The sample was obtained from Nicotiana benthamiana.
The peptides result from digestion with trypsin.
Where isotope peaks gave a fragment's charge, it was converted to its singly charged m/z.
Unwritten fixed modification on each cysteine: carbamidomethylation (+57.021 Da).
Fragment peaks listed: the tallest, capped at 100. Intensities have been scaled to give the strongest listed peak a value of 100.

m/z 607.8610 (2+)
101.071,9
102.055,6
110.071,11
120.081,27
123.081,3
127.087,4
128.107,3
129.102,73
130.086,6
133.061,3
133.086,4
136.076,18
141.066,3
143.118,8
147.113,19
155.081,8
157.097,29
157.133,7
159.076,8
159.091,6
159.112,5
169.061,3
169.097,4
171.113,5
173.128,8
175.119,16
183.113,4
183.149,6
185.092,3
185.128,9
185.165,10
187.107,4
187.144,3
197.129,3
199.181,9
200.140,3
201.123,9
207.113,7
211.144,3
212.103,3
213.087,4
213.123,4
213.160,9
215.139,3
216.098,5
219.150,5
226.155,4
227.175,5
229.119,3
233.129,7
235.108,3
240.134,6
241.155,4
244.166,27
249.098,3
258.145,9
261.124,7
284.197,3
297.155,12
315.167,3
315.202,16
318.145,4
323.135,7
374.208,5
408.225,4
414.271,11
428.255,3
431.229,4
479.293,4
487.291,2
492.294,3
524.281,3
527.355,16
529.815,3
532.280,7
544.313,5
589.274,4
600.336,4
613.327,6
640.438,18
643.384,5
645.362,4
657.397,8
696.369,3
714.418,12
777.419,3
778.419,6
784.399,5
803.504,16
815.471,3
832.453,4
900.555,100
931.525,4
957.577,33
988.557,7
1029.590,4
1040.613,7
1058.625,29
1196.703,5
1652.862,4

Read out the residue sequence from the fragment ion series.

With a charge of 2+, the precursor at m/z 607.8610 amounts to 1213.707 Da as a neutral molecule.

y-ion ladder, read starting at the C-terminus, from H2O plus a proton (19.018):
y1 147.113: +128.095 = K
y2 244.166: +97.053 = P
y3 315.202: +71.036 = A
y4 414.271: +99.069 = V
y5 527.355: +113.084 = L/I
y6 640.438: +113.083 = L/I
y7 803.504: +163.066 = Y
y8 900.555: +97.051 = P
y9 957.577: +57.022 = G
y10 1058.625: +101.048 = T
Delta (MH+ - last y): 156.09 = maybe R, or G + V; order not shown

b-ion series, N-terminus onward, starting at 1.007 (a proton):
b(n) 157.097: +156.090 = maybe R, or G + V; order not shown
b(n) 258.145: +101.048 = T
b(n) 315.167: +57.022 = G

The steps fix [156.090]TGPYLLVAPK, where a mass stands for residues that they leave open. L stands for leucine or isoleucine, which have the same mass.

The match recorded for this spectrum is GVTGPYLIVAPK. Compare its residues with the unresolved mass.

- GV: calculated 156.090, observed 156.090
Total: 1213.707 Da calculated, 1213.707 Da from the precursor.

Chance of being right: 0.99
Peak labels: 127.087: GP-CO internal; 129.102: a2; 130.086: y1-NH3; 136.076: Y immonium; 141.066: TG-H2O internal; 143.118: VA-CO internal; 147.113: y1; 155.081: GP internal; 157.097: b2; 159.076: TG internal; 169.097: AP internal; 171.113: VA internal; 173.128: VT-CO internal; 183.113: VT-H2O internal; 185.165: IV-CO internal; 199.181: LI-CO internal; 201.123: VT internal; 213.160: IV internal; 226.155: y2-H2O; 227.175: LI internal; 233.129: PY-CO internal; 240.134: b3-H2O; 244.166: y2; 258.145: b3; 261.124: PY internal; 284.197: IVA internal; 297.155: b4-H2O; 315.167: b4; 315.202: y3; 318.145: GPY internal; 374.208: PYL internal; 414.271: y4; 431.229: GPYL internal; 479.293: y9²⁺; 487.291: PYLI internal; 527.355: y5; 529.815: y10²⁺; 640.438: y6; 657.397: PYLIVA internal; 803.504: y7; 900.555: y8; 957.577: y9; 1040.613: y10-H2O; 1058.625: y10